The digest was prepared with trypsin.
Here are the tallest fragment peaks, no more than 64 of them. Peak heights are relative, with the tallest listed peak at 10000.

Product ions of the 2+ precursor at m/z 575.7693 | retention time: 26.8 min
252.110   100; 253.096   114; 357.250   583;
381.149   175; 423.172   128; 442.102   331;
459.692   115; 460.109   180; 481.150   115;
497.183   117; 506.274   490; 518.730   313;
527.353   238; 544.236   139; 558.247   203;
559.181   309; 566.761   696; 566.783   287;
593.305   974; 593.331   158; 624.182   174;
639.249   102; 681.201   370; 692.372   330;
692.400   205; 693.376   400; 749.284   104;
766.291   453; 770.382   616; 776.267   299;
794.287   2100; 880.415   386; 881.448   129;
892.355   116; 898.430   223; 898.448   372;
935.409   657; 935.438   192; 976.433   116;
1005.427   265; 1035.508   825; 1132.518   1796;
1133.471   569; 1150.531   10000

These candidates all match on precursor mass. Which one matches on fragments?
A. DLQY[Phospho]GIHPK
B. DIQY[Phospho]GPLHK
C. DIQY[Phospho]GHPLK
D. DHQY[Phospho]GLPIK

DHQY[Phospho]GLPIK, candidate D.

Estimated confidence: very strong, 99%
Matched peaks: 357.25 = y3+, 527.35 = y5+, 770.38 = y6+, 898.45 = y7+, 1035.51 = y8+, 253.10 = b2+, 381.15 = b3+, 624.18 = b4+, 681.20 = b5+, 794.29 = b6+, 776.27 = b6-H2O+, 766.29 = a6+, 566.76 = precursor-H2O++, 1150.53 = precursor+